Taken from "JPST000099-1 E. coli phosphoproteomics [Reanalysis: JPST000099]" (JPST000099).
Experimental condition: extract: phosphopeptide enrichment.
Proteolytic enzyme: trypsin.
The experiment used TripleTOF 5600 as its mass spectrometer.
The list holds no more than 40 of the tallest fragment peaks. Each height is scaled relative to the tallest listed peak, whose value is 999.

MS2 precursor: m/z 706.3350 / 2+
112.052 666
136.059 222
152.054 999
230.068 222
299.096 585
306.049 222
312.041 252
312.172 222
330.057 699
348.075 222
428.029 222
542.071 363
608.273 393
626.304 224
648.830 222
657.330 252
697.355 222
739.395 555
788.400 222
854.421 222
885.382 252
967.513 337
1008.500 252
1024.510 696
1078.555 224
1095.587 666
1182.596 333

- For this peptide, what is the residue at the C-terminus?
  Arginine, symbol R.

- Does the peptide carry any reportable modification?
  No, nothing to report.

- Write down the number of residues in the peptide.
  Residues: 13.

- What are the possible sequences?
  1. DNSAGLDLANEHR: 99%

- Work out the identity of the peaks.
  m/z 312.172: y2 +HR
m/z 626.304: y5 +ANE
m/z 739.395: y6 +L
m/z 854.421: y7 +D
m/z 967.513: y8 +L
m/z 1024.510: y9 +G
m/z 1182.596: y11 +SA
m/z 648.830: y12 2+ +N
m/z 1078.555: y10-NH3
m/z 299.096: b3-H2O

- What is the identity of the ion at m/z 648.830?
  The signal at m/z 648.830 corresponds to y12 2+, namely the last 12 residues (NSAGLDLANEHR), charge 2+.

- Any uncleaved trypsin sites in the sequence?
  None.